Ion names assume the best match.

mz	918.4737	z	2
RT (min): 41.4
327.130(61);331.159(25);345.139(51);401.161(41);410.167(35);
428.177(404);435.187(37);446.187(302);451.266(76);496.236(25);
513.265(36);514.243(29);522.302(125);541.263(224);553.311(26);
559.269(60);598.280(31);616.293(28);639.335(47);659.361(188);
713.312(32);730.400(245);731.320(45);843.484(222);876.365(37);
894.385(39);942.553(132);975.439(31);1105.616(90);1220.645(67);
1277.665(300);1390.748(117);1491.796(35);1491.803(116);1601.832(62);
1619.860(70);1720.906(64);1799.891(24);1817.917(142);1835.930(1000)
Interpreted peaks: 327.130 (b3-H2O), 331.159 (internal-TQT), 345.139 (b3), 428.177 (b4-H2O), 435.187 (internal-GDYV), 446.187 (b4), 451.266 (y3), 522.302 (y4), 541.263 (b5-H2O), 553.311 (y9++), 559.269 (b5), 598.280 (b6-H2O), 616.293 (b6), 639.335 (y11++), 659.361 (y5), 713.312 (b7-H2O), 730.400 (y6), 731.320 (b7), 843.484 (y7), 876.365 (b8-H2O), 894.385 (b8), 942.553 (y8), 975.439 (b9-H2O), 1105.616 (y9), 1220.645 (y10), 1277.665 (y11), 1390.748 (y12), 1491.796 (y13), 1601.832 (y14-H2O), 1619.860 (y14), 1720.906 (y15), 1835.930 (prec)
Candidates:
* DTQTIGDYVLAHAYLR, probability 99%
Monoisotopic mass: 1834.9214 Da | Share of listed intensity explained: 91% | Backbone bonds with an ion: 13 of 15 | Measured neutral mass: 1834.933 Da | Order taken from the database: Y14-R16

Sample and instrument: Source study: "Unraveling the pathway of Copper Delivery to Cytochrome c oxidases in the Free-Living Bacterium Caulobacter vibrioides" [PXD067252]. Sampled organism(s): Caulobacter vibrioides NA1000. Sample conditions: strain: NA1000; material: whole cells. Proteins were digested with trypsin. Data were collected on timsTOF Pro.